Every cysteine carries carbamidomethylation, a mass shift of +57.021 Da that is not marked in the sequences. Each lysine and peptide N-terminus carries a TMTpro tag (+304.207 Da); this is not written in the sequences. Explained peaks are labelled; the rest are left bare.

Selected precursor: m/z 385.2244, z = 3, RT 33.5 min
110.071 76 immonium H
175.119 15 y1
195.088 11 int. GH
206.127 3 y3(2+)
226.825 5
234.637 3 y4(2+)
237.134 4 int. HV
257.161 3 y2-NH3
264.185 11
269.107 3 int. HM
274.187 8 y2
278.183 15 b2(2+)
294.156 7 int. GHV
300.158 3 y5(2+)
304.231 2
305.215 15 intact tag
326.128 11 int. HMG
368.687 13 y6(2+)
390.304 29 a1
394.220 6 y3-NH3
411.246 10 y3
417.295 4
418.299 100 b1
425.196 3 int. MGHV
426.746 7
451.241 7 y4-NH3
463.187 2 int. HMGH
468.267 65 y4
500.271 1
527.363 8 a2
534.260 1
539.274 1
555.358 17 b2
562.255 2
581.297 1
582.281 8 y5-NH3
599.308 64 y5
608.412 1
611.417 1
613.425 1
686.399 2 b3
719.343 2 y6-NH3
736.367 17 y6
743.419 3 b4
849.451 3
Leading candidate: LHMGHVR (99%)
Modified residues: only the fixed ones; Calculated mass: 1152.6511 Da; Precursor mass error: +0.3 ppm; Explained intensity: 93%; Bonds covered: 6 of 6; Stretches of unproven order: none

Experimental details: Enzyme used for proteolysis: trypsin. Acquisition was done on Orbitrap Fusion Lumos.